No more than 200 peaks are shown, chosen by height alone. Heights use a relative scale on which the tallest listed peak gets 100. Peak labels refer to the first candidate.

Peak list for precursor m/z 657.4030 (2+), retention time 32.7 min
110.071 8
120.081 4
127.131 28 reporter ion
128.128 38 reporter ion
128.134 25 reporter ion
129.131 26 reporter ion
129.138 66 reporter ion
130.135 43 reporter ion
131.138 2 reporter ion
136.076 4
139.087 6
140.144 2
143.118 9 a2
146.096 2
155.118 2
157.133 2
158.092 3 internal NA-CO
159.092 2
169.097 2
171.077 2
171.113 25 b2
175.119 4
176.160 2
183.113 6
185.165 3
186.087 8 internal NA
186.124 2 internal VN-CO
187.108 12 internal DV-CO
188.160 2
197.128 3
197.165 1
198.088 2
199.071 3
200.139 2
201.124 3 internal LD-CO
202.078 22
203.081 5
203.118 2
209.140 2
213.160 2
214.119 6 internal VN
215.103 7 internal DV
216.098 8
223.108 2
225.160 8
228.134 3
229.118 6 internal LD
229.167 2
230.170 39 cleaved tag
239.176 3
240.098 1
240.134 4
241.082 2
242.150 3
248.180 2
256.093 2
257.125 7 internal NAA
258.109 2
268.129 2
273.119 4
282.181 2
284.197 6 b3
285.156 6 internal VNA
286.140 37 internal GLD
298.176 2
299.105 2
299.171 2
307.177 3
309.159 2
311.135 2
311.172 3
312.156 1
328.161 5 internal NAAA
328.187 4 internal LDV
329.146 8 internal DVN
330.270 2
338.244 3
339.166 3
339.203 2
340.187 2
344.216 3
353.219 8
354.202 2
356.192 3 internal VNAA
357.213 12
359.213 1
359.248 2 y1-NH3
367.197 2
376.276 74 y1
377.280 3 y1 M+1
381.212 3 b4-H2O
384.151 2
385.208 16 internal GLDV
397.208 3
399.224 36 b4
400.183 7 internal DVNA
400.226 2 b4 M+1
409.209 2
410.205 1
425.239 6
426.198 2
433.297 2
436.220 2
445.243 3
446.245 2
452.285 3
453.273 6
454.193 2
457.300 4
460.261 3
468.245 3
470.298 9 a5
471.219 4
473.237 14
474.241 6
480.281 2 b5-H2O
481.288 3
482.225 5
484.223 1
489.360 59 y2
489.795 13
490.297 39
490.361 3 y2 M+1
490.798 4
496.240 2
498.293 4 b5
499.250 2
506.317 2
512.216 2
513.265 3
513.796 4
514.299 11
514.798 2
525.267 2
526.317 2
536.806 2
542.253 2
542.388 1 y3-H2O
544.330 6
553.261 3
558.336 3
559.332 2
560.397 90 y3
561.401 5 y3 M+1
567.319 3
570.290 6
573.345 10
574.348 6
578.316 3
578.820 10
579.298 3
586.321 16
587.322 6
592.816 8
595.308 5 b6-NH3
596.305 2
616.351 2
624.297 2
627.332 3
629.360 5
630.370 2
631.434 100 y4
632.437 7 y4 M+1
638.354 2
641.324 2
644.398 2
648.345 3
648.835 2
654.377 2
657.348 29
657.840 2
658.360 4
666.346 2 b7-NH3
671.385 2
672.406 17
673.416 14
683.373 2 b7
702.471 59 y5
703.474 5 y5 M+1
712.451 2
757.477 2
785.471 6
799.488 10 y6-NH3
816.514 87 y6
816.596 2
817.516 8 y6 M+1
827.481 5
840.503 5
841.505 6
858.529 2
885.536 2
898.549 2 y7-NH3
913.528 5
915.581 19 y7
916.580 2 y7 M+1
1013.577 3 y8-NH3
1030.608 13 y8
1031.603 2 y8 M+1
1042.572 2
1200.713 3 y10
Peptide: IGLDVNAAALK(+229.16)
How sure: 99%
Modifications: a TMT 6/10/11-plex tag on K11
Molecular formula: C56[13C]4H105N14[15N]O17
Calculated monoisotopic mass: 1312.7917 Da
Explained intensity: 64%
Cleavages seen: 10 of 10
Observed mass: 1312.791 Da
Order not fixed by the main ion series: none

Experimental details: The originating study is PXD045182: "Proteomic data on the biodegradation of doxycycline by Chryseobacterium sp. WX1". Species sampled: Chryseobacterium sp. P567. The sample: strain: WX1; material: cells; time: 24 h; medium: doxycycline degradation medium. Digest: trypsin. The instrument in this experiment was Orbitrap Exploris 480; ions were fragmented by HCD.